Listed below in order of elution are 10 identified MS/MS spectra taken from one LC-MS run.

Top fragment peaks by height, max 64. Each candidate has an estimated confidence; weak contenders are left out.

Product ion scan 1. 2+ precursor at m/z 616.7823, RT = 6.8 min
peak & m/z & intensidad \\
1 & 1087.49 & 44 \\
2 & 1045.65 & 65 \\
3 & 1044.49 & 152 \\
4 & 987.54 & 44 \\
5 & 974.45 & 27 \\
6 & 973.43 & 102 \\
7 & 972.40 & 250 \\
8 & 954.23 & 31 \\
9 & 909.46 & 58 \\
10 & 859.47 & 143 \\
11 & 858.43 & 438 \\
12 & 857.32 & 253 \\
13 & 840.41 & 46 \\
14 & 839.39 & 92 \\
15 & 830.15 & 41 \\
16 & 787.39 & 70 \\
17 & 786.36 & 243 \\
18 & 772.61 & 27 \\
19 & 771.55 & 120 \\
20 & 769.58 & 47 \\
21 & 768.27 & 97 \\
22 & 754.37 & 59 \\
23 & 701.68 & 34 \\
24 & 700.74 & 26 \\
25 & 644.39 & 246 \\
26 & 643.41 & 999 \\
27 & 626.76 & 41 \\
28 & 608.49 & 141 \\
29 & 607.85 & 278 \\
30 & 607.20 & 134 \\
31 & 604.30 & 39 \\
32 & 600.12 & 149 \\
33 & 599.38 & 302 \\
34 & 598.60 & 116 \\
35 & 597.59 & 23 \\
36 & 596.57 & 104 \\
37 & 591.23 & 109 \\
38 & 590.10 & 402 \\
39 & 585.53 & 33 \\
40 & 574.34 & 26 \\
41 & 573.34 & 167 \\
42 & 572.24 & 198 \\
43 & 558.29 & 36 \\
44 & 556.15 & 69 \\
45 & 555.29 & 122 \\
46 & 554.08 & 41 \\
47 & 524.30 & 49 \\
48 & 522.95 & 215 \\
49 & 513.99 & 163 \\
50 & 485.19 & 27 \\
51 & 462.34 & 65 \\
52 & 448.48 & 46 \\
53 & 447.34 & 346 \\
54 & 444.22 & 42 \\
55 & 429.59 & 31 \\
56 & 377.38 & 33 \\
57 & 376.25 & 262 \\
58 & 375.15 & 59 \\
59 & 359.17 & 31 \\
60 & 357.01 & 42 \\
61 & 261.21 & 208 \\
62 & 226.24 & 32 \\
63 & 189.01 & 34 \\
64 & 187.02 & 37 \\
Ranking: {"GMGESQPVADNK": "98%"}
What each peak is: 189.01 -> b2; 261.21 -> y2; 357.01 -> b4-H2O; 359.17 -> y3-NH3; 375.15 -> b4; 376.25 -> y3; 377.38 -> y3 M+1; 444.22 -> b5-H2O; 447.34 -> y4; 448.48 -> y4 M+1; 462.34 -> b5; 513.99 -> y10-H2O 2+; 522.95 -> y10 2+; 572.24 -> b6-H2O; 590.10 -> b6; 591.23 -> b6 M+1; 607.85 -> prec-H2O 2+; 643.41 -> y6; 644.39 -> y6 M+1; 754.37 -> y7-NH3; 768.27 -> b8-H2O; 771.55 -> y7; 772.61 -> y7 M+1; 786.36 -> b8; 787.39 -> b8 M+1; 839.39 -> b9-H2O; 857.32 -> b9; 858.43 -> y8; 859.47 -> y8 M+1; 972.40 -> b10; 973.43 -> b10 M+1; 987.54 -> y9; 1044.49 -> y10; 1045.65 -> y10 M+1

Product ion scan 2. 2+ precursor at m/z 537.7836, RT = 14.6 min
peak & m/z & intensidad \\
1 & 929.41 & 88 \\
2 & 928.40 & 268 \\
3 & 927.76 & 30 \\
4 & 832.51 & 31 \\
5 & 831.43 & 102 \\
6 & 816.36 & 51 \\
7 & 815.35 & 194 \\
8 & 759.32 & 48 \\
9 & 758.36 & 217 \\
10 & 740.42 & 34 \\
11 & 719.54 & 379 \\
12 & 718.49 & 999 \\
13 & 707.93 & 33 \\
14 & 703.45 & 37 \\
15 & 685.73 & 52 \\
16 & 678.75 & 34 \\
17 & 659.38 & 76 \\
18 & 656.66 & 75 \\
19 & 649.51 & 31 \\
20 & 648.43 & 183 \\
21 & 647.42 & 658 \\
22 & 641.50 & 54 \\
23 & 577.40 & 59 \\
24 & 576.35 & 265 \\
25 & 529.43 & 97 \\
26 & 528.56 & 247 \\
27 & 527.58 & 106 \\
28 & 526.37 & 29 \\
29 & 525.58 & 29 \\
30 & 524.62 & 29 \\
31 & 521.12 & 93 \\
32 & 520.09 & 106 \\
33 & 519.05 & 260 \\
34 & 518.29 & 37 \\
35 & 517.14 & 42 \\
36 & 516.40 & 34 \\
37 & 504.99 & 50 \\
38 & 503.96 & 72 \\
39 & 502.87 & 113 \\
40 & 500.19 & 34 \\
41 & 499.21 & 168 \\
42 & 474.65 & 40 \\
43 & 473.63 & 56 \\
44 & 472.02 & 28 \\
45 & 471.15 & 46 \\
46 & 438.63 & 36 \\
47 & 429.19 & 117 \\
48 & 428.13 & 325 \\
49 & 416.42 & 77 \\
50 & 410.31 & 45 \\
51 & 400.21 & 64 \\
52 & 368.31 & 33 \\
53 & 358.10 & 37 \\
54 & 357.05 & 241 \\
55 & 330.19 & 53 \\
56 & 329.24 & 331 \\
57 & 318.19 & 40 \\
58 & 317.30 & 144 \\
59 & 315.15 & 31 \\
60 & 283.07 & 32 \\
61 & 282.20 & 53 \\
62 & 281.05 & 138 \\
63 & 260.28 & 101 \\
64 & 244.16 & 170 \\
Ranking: {"AGDIAAC(+57.02)VGLK": "98%"}
What each peak is: 244.16 -> b3; 260.28 -> y2; 317.30 -> y3; 329.24 -> a4; 357.05 -> b4; 358.10 -> b4 M+1; 410.31 -> b5-H2O; 428.13 -> b5; 429.19 -> b5 M+1; 499.21 -> b6; 500.19 -> b6 M+1; 576.35 -> y5; 577.40 -> y5 M+1; 647.42 -> y6; 648.43 -> y6 M+1; 659.38 -> b7; 718.49 -> y7; 719.54 -> y7 M+1; 740.42 -> b8-H2O; 758.36 -> b8; 759.32 -> b8 M+1; 815.35 -> b9; 816.36 -> b9 M+1; 831.43 -> y8; 832.51 -> y8 M+1; 928.40 -> b10; 929.41 -> b10 M+1

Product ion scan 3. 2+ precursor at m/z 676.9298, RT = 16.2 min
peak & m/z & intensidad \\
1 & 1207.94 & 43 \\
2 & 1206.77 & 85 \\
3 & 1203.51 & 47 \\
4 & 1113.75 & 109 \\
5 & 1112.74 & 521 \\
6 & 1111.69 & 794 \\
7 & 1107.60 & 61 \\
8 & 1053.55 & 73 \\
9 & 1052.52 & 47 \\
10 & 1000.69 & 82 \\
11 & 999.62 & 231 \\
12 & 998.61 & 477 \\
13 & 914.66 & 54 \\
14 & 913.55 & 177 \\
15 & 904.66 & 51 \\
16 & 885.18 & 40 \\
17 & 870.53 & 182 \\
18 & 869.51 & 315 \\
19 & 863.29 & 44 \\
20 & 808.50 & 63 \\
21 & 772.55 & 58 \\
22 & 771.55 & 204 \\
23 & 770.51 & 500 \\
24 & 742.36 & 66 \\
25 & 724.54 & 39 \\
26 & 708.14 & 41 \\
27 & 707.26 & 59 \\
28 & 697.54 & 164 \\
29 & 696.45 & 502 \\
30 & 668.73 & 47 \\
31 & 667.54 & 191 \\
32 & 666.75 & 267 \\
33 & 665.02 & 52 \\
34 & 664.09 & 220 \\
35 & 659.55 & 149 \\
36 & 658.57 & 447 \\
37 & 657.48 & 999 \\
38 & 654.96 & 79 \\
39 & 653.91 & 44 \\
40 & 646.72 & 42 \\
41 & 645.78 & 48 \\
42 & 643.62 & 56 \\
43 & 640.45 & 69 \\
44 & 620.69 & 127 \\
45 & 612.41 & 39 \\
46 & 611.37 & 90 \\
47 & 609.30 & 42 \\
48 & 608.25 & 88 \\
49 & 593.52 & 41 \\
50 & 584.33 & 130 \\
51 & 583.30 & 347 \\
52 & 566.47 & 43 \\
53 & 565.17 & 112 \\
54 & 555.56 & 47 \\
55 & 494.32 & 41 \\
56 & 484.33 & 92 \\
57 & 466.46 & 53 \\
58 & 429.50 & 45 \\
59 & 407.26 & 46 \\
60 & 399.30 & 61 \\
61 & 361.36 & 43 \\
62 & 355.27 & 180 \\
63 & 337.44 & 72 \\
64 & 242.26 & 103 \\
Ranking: {"LKIEVLPAGSVVK": "98%"}
What each peak is: 242.26 -> b2; 355.27 -> b3; 466.46 -> b4-H2O; 484.33 -> b4; 566.47 -> b5-NH3; 583.30 -> b5; 584.33 -> b5 M+1; 611.37 -> y12-H2O 2+; 620.69 -> y12 2+; 640.45 -> y7-NH3; 657.48 -> y7; 658.57 -> y7 M+1; 696.45 -> b6; 697.54 -> b6 M+1; 770.51 -> y8; 771.55 -> y8 M+1; 869.51 -> y9; 870.53 -> y9 M+1; 904.66 -> b9-NH3; 998.61 -> y10; 999.62 -> y10 M+1; 1107.60 -> b11; 1111.69 -> y11; 1112.74 -> y11 M+1; 1206.77 -> b12; 1207.94 -> b12 M+1

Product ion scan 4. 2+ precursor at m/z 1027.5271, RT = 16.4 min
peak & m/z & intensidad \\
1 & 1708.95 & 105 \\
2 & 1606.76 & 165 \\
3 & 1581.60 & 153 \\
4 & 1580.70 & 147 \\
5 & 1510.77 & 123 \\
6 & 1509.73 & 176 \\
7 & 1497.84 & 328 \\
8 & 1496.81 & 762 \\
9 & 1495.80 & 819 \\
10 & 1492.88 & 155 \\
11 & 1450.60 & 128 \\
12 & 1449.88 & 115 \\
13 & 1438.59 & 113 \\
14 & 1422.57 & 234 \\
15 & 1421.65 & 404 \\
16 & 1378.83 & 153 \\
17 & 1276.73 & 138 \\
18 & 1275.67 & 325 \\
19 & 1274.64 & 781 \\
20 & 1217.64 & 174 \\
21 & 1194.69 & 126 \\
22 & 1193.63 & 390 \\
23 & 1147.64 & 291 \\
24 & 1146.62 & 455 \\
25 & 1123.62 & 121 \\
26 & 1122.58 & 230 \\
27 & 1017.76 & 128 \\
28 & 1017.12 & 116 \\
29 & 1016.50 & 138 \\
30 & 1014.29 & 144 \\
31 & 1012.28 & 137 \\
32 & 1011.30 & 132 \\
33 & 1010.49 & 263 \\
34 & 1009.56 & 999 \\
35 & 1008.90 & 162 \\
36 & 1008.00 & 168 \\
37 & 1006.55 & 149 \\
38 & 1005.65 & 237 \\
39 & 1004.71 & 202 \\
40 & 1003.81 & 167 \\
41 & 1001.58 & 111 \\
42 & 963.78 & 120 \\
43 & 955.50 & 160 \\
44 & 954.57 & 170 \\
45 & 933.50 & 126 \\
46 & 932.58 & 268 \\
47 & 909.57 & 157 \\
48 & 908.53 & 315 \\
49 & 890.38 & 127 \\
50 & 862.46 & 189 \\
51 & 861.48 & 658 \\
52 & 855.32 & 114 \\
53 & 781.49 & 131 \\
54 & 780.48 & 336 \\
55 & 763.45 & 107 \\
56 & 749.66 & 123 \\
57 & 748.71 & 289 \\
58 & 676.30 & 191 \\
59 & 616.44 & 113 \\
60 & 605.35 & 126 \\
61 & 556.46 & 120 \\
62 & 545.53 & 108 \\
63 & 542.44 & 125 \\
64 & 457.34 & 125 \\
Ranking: {"KGYVNAFGAITAGQAMQQAK": "99%"}
What each peak is: 457.34 -> y4-NH3; 605.35 -> y5; 676.30 -> y6; 763.45 -> b7-NH3; 780.48 -> b7; 781.49 -> b7 M+1; 861.48 -> y8; 862.46 -> y8 M+1; 890.38 -> b9-H2O; 908.53 -> b9; 909.57 -> b9 M+1; 932.58 -> y9; 933.50 -> y9 M+1; 954.57 -> b19 2+ or y19-H2O 2+; 963.78 -> y19 2+; 1016.50 -> y10-NH3; 1122.58 -> b11; 1123.62 -> b11 M+1; 1146.62 -> y11; 1147.64 -> y11 M+1; 1193.63 -> b12; 1194.69 -> b12 M+1; 1217.64 -> y12; 1274.64 -> y13; 1275.67 -> y13 M+1; 1378.83 -> b14; 1421.65 -> y14; 1422.57 -> y14 M+1; 1449.88 -> b15; 1492.88 -> y15; 1580.70 -> b16; 1581.60 -> b16 M+1; 1606.76 -> y16; 1708.95 -> b17

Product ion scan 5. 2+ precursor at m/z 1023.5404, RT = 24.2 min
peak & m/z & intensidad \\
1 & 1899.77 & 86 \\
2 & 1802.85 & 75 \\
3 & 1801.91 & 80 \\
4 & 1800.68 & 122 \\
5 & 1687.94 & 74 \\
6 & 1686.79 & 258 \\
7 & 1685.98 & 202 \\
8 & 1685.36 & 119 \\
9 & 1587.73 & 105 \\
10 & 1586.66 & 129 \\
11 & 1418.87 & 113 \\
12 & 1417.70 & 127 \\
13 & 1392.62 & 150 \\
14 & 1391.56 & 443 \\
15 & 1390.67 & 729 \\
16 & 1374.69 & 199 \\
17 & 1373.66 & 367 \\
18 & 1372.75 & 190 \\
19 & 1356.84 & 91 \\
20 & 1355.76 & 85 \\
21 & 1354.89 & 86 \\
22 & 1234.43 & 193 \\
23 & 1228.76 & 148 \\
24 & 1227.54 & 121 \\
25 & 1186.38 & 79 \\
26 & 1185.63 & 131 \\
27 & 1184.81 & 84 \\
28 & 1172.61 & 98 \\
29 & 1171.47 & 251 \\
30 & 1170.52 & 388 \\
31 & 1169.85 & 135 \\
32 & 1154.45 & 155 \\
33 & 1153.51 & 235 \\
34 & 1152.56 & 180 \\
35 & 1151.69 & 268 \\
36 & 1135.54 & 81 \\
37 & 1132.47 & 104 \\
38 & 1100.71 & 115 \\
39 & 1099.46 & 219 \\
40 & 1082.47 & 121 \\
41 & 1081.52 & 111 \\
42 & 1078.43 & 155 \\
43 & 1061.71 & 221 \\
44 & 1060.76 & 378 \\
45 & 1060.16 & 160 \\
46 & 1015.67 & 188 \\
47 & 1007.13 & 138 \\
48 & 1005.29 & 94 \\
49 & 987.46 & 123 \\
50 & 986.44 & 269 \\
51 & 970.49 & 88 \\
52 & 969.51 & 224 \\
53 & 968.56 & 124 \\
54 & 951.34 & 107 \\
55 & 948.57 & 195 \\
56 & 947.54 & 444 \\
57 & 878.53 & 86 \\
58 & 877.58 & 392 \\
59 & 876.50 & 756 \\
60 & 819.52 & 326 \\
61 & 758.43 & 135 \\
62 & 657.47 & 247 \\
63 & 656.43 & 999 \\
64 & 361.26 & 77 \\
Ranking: {"GIEESLSNGVLAGYPVVDVK": "99%"}
What each peak is: 361.26 -> y3; 656.43 -> y6; 657.47 -> y6 M+1; 819.52 -> y7; 876.50 -> y8; 877.58 -> y8 M+1; 947.54 -> y9; 948.57 -> y9 M+1; 968.56 -> b10-H2O; 969.51 -> b10-NH3; 970.49 -> b10-NH3 M+1; 986.44 -> b10; 987.46 -> b10 M+1; 1060.76 -> y10; 1061.71 -> y10 M+1; 1081.52 -> b11-H2O; 1082.47 -> b11-NH3; 1099.46 -> b11; 1153.51 -> b12-NH3; 1154.45 -> b12-NH3 M+1; 1170.52 -> b12; 1171.47 -> b12 M+1; 1227.54 -> b13; 1372.75 -> b14-H2O; 1373.66 -> b14-NH3; 1374.69 -> b14-NH3 M+1; 1390.67 -> b14; 1391.56 -> b14 M+1; 1417.70 -> y14; 1418.87 -> y14 M+1; 1685.98 -> b17; 1686.79 -> b17 M+1

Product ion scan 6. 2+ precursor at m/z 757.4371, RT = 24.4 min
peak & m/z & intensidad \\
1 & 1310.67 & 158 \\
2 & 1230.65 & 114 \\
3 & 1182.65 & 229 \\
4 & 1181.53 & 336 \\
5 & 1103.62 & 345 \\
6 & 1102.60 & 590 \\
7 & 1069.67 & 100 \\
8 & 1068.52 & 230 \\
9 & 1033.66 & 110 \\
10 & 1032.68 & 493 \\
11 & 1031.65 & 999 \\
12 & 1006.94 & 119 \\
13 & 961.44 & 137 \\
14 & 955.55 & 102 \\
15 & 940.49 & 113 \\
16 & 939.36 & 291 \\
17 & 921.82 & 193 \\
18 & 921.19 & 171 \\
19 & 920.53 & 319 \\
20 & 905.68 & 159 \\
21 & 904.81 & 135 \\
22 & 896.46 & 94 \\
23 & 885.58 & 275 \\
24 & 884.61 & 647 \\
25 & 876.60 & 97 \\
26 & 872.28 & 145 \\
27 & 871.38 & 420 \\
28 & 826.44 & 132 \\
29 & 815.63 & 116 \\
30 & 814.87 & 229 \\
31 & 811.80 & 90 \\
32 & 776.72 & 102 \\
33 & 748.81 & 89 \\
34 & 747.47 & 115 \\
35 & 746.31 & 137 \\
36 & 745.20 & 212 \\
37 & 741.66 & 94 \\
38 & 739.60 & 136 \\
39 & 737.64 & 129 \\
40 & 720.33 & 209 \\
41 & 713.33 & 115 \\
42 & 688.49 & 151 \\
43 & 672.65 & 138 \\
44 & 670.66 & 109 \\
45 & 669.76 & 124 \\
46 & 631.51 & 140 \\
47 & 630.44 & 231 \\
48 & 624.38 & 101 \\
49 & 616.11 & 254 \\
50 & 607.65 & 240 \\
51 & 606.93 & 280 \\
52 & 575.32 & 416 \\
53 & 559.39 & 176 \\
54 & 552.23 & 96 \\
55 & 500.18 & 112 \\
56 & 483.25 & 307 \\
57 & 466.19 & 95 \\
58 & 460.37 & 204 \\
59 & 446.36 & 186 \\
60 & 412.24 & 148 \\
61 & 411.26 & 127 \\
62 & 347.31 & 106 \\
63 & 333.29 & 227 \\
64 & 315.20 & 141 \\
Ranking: {"LGIQAFEPVLIEGK": "95%"}
What each peak is: 315.20 -> y3-H2O; 333.29 -> y3; 412.24 -> b4; 446.36 -> y4; 483.25 -> b5; 559.39 -> y5; 616.11 -> y11 2+; 630.44 -> b6; 672.65 -> y12 2+; 884.61 -> y8; 885.58 -> y8 M+1; 955.55 -> b9; 1031.65 -> y9; 1032.68 -> y9 M+1; 1102.60 -> y10; 1103.62 -> y10 M+1; 1230.65 -> y11; 1310.67 -> b12

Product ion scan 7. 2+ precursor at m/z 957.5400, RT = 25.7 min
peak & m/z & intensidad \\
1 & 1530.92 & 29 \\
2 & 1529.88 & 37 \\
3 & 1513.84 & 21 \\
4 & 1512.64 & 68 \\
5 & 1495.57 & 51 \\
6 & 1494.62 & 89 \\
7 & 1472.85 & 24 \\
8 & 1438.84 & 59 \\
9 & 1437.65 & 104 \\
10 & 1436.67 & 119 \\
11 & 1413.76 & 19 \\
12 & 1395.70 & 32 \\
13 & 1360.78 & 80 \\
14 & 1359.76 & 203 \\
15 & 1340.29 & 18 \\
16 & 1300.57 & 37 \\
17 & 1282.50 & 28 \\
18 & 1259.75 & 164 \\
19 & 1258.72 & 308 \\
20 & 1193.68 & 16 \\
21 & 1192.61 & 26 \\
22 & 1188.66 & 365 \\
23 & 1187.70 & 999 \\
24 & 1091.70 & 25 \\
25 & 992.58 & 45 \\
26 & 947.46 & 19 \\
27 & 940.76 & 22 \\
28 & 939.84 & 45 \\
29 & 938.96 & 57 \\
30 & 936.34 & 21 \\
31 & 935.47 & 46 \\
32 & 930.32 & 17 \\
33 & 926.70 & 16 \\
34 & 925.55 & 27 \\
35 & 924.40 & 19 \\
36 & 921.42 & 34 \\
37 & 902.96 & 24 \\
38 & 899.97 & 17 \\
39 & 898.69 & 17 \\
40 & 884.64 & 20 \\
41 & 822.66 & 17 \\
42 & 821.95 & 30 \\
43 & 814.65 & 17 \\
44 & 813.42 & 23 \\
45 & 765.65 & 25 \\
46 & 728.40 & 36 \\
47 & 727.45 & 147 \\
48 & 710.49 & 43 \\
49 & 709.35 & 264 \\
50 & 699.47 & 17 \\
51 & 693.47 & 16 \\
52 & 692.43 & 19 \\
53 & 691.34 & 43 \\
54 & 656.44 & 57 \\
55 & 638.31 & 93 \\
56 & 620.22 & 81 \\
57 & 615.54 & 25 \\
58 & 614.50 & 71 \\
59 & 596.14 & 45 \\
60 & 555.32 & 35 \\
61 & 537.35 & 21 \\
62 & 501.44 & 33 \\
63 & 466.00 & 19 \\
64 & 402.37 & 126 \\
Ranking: {"ASLLGLTAPEM(+15.99)TVLVGGLR": "99%"}
What each peak is: 402.37 -> y4; 501.44 -> y5; 537.35 -> b6-H2O; 555.32 -> b6; 614.50 -> y6; 615.54 -> y6 M+1; 638.31 -> b7-H2O; 656.44 -> b7; 709.35 -> b8-H2O; 727.45 -> b8; 728.40 -> b8 M+1; 765.65 -> y15 2+; 821.95 -> y16 2+; 925.55 -> a10; 935.47 -> b10-H2O; 936.34 -> b10-H2O M+1; 1187.70 -> y11; 1188.66 -> y11 M+1; 1258.72 -> y12; 1259.75 -> y12 M+1; 1300.57 -> b13; 1359.76 -> y13; 1360.78 -> y13 M+1; 1395.70 -> b14-H2O; 1413.76 -> b14; 1472.85 -> y14; 1529.88 -> y15; 1530.92 -> y15 M+1

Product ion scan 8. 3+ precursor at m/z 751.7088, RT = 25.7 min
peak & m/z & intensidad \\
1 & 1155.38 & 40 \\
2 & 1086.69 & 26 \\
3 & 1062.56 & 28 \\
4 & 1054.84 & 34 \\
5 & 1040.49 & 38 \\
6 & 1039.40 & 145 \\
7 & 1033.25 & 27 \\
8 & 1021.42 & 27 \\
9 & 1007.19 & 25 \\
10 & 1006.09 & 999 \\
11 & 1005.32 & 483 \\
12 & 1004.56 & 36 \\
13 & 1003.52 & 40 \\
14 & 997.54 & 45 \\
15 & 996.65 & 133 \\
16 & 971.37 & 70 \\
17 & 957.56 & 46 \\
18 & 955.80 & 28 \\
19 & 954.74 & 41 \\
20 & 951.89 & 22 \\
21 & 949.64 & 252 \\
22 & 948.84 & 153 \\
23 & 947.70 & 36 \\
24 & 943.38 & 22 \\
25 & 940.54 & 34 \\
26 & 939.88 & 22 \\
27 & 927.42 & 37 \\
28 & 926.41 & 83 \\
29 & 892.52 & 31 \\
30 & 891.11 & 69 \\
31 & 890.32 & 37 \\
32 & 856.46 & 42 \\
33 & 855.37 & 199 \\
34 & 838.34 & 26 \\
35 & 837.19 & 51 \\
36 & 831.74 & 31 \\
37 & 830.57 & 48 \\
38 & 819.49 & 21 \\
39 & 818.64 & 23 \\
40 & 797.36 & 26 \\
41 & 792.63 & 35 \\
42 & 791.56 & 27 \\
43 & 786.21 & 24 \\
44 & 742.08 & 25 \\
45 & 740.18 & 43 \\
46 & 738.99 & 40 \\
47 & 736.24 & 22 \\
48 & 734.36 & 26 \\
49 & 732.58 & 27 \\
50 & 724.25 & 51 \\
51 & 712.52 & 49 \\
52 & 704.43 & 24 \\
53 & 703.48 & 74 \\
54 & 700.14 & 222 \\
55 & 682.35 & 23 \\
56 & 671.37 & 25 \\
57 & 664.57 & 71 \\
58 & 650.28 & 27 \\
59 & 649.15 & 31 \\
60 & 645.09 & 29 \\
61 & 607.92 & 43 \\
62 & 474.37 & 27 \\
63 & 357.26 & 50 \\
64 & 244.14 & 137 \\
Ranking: {"TSYFTAALAIQEC(+57.02)DPDLIPK": "99%"}
What each peak is: 244.14 -> y2; 357.26 -> y3; 607.92 -> y10 2+; 671.37 -> b6; 682.35 -> y6; 700.14 -> y12 2+; 724.25 -> b7-H2O; 797.36 -> y7; 855.37 -> b8; 856.46 -> b8 M+1; 926.41 -> b9; 927.42 -> b9 M+1; 948.84 -> b17 2+; 957.56 -> y8; 996.65 -> b18-H2O 2+; 1005.32 -> b18 2+; 1039.40 -> b10; 1040.49 -> b10 M+1

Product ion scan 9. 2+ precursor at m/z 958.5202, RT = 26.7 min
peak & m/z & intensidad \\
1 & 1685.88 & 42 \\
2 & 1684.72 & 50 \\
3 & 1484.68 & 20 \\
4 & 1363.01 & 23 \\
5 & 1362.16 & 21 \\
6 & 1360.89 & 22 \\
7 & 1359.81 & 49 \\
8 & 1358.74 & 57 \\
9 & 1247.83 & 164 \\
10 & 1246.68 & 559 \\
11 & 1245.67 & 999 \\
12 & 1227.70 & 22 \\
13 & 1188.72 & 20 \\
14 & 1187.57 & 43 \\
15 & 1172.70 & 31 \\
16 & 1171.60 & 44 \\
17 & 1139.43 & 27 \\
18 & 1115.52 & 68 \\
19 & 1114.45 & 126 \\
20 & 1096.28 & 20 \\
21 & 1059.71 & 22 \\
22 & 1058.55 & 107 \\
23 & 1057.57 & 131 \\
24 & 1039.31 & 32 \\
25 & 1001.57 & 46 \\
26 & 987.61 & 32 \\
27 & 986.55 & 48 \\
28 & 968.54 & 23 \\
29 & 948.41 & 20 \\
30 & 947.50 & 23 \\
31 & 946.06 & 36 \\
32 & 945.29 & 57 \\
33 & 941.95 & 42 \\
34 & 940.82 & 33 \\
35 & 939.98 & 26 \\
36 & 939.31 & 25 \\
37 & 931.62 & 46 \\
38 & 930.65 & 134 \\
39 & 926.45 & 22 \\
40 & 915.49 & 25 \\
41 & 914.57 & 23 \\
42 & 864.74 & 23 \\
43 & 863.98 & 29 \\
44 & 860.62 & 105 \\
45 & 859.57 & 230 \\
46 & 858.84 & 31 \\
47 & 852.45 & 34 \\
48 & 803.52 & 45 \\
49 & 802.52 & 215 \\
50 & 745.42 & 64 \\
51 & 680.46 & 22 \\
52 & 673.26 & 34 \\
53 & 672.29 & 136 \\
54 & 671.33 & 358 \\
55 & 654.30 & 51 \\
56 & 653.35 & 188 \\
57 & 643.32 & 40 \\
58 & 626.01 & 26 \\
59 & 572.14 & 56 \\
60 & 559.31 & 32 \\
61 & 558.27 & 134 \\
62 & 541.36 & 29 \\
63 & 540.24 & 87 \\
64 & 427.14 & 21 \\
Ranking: {"VITMLIPFAAGGPTDTVGR": "99%"}
What each peak is: 427.14 -> b4-H2O; 540.24 -> b5-H2O; 541.36 -> b5-H2O M+1; 558.27 -> b5; 559.31 -> b5 M+1; 643.32 -> a6; 653.35 -> b6-H2O; 654.30 -> b6-H2O M+1; 671.33 -> b6; 672.29 -> b6 M+1; 745.42 -> y7; 802.52 -> y8; 803.52 -> y8 M+1; 852.45 -> y17 2+; 859.57 -> y9; 860.62 -> y9 M+1; 915.49 -> b8; 930.65 -> y10; 931.62 -> y10 M+1; 968.54 -> b9-H2O; 986.55 -> b9; 987.61 -> b9 M+1; 1001.57 -> y11; 1057.57 -> b10; 1058.55 -> b10 M+1; 1114.45 -> b11; 1115.52 -> b11 M+1; 1171.60 -> b12; 1172.70 -> b12 M+1; 1227.70 -> y13-H2O; 1245.67 -> y13; 1246.68 -> y13 M+1; 1358.74 -> y14; 1359.81 -> y14 M+1; 1484.68 -> b15; 1684.72 -> b17

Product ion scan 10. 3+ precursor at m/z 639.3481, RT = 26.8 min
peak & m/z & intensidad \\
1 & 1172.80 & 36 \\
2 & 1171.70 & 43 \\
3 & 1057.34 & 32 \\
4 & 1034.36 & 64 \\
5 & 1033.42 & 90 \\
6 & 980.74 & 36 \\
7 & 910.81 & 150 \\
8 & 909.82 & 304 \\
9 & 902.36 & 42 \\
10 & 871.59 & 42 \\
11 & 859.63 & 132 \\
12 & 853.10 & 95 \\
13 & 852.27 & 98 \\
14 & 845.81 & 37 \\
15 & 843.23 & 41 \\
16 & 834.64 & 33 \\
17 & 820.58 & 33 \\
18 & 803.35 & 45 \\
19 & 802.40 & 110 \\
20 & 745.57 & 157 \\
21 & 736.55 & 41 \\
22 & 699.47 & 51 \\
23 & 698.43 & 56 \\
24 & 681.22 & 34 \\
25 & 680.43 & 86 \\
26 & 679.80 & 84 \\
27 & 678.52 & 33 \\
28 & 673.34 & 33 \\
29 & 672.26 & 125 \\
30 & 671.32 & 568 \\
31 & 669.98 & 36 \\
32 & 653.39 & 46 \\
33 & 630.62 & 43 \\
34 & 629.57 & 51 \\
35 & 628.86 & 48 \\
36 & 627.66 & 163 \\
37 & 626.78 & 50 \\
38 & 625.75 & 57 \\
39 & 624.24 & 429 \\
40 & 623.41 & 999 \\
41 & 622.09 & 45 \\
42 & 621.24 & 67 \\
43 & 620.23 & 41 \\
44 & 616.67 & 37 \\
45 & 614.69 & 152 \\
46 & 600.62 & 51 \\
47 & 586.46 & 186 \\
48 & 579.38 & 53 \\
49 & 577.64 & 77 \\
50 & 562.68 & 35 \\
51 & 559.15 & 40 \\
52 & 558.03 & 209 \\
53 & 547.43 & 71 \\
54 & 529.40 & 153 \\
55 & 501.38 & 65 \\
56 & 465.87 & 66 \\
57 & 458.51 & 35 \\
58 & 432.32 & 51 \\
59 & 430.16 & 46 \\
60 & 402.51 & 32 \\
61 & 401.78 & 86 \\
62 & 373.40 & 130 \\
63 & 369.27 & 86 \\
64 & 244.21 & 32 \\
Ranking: {"VITMLIPFAAGGPTDTVGR": "99%"}
What each peak is: 373.40 -> y7 2+; 401.78 -> y8 2+; 432.32 -> y4; 465.87 -> y10 2+; 501.38 -> y11 2+; 529.40 -> b10 2+ or y5-H2O; 547.43 -> y5; 558.03 -> b11 2+; 586.46 -> b12 2+; 614.69 -> y13-H2O 2+ or y13-NH3 2+; 623.41 -> y13 2+; 653.39 -> b6-H2O; 671.32 -> b6; 672.26 -> b6 M+1; 679.80 -> y14 2+; 736.55 -> y15 2+; 745.57 -> y7; 802.40 -> y8; 803.35 -> y8 M+1; 852.27 -> y17 2+; 859.63 -> y9; 871.59 -> b18 2+; 1171.70 -> b12; 1172.80 -> b12 M+1

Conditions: Microbial isolates from water of two industrial radionuclide storage pools were cultured and identified by tandem mass spectrometry proteotyping (phylopeptidomics). Each isolate proteome was analysed to determine its taxonomy, with no experimental comparison between conditions. Proteins were cut into peptides with trypsin. The instrument used was LTQ Orbitrap. Fragments were measured at unit resolution, so match them within 0.5 m/z.